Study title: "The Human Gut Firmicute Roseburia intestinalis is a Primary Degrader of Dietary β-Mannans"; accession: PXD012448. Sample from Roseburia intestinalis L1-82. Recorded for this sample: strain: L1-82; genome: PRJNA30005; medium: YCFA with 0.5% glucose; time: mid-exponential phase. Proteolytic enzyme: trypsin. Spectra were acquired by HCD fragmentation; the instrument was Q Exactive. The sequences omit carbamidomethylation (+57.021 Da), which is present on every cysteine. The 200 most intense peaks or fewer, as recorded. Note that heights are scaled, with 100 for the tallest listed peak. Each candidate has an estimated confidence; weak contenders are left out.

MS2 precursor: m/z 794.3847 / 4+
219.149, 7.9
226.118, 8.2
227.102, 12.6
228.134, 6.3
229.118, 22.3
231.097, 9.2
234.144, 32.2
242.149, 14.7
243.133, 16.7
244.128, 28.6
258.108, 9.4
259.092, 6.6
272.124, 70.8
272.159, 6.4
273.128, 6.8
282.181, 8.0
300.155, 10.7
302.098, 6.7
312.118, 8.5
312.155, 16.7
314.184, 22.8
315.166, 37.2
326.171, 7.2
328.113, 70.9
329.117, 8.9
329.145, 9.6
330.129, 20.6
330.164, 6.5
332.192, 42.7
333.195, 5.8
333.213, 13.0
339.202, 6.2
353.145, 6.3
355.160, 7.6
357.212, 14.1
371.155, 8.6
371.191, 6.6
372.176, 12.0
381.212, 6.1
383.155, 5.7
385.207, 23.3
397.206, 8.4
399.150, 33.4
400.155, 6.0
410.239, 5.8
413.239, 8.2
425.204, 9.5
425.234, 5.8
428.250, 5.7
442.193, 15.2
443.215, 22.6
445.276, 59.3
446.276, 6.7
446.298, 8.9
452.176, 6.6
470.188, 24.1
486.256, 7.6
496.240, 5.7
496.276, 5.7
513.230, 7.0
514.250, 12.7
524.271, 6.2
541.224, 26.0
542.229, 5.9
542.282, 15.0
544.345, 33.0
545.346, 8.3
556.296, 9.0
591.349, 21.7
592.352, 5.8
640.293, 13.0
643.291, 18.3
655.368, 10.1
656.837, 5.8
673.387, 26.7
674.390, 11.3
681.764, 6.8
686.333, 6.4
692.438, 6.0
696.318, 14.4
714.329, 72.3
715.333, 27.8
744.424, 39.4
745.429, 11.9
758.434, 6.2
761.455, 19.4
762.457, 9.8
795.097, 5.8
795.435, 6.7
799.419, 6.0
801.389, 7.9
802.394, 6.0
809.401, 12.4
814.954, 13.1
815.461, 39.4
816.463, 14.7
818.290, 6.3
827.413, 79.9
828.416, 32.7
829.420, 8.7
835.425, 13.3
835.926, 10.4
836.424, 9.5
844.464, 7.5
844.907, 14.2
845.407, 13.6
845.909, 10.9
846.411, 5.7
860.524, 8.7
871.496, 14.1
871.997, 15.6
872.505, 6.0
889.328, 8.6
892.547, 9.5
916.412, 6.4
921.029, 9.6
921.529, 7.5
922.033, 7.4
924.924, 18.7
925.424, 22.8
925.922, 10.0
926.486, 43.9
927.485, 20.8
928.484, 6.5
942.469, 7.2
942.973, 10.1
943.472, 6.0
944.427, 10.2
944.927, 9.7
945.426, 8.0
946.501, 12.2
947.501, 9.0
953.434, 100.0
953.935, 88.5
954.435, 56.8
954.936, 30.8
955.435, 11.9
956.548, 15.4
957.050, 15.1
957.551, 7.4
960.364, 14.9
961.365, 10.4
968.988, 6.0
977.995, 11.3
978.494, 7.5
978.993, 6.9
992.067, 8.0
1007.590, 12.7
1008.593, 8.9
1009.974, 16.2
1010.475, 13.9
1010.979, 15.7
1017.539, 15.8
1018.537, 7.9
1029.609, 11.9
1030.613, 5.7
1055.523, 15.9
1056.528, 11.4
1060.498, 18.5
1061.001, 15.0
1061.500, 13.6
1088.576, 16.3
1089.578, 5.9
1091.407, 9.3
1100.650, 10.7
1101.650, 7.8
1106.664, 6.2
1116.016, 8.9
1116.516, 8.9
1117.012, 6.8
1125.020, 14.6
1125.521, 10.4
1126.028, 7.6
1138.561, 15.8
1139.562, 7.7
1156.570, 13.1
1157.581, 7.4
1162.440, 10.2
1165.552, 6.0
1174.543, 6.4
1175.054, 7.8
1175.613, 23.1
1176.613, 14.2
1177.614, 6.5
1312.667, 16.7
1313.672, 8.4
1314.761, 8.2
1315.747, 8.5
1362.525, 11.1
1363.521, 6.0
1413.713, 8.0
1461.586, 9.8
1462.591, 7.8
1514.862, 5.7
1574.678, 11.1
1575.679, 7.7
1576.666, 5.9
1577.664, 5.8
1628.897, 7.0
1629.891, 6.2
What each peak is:
332.192,y3
445.276,y4
544.345,y5
673.387,y6
744.424,y7
815.461,y8
946.501,y9
1017.539,y10
1088.576,y11
1175.613,y12
1312.667,y13
656.837,y13 2+
1413.713,y14
801.389,y16 2+
844.907,y17 2+
924.924,y18 2+
953.434,y19 2+
1009.974,y20 2+
1060.498,y21 2+
1125.020,y22 2+
272.124,b3
385.207,b4
514.250,b5
643.291,b6
714.329,b7
827.413,b8
926.486,b9
1055.523,b10
1156.570,b11
314.184,y3-H2O
315.166,y3-NH3
428.250,y4-NH3
916.412,y18-NH3 2+
944.427,y19-H2O 2+
1116.016,y22-H2O 2+
1165.552,y23-H2O 2+
496.240,b5-H2O
696.318,b7-H2O
809.401,b8-H2O
1138.561,b11-H2O
244.128,a3
357.212,a4
486.256,a5
686.333,a7
799.419,a8
229.118,internal-VE
231.097,internal-ET
242.149,internal-LQ
243.133,internal-IE
259.092,internal-EE
272.159,internal-TIG
300.155,internal-AEV
312.118,internal-EEA-H2O
312.155,internal-VET-H2O
330.129,internal-EEA
330.164,internal-VET
371.191,internal-AAEV
372.176,internal-IEE
413.239,internal-EALV
443.215,internal-IEEA
273.128,b3 isotope
333.195,y3 isotope
446.276,y4 isotope
545.346,y5 isotope
674.390,y6 isotope
715.333,b7 isotope
745.429,y7 isotope
816.463,y8 isotope
828.416,b8 isotope
829.420,b8 2nd isotope
845.407,y17 2+ isotope
845.909,y17 2+ 2nd isotope
846.411,y17 2+ 3rd isotope
925.424,y18 2+ isotope
925.922,y18 2+ 2nd isotope
927.485,b9 isotope
928.484,b9 2nd isotope
944.927,y19-H2O 2+ isotope
945.426,y19-H2O 2+ 2nd isotope
947.501,y9 isotope
953.935,y19 2+ isotope
954.435,y19 2+ 2nd isotope
954.936,y19 2+ 3rd isotope
1010.475,y20 2+ isotope
1010.979,y20 2+ 2nd isotope
1018.537,y10 isotope
1056.528,b10 isotope
1061.001,y21 2+ isotope
1061.500,y21 2+ 2nd isotope
1089.578,y11 isotope
1116.516,y22-H2O 2+ isotope
1117.012,y22-H2O 2+ 2nd isotope
1125.521,y22 2+ isotope
1126.028,y22 2+ 2nd isotope
1139.562,b11-H2O isotope
1157.581,b11 isotope
1176.613,y12 isotope
1177.614,y12 2nd isotope
1313.672,y13 isotope
Sequence: N(deam)GVIEEALVETIGCSGMTHSAAMAAEVLQGK (near certain, 98%)
Modifications: deamidation on N1 | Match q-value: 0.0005 | Protein: NIF system FeS cluster assembly NifU N-terminal domain-containing protein (RIL182_01791, C7GFG2) | Residues the ladder does not order: N1-V3, G16-M17, Q29-K31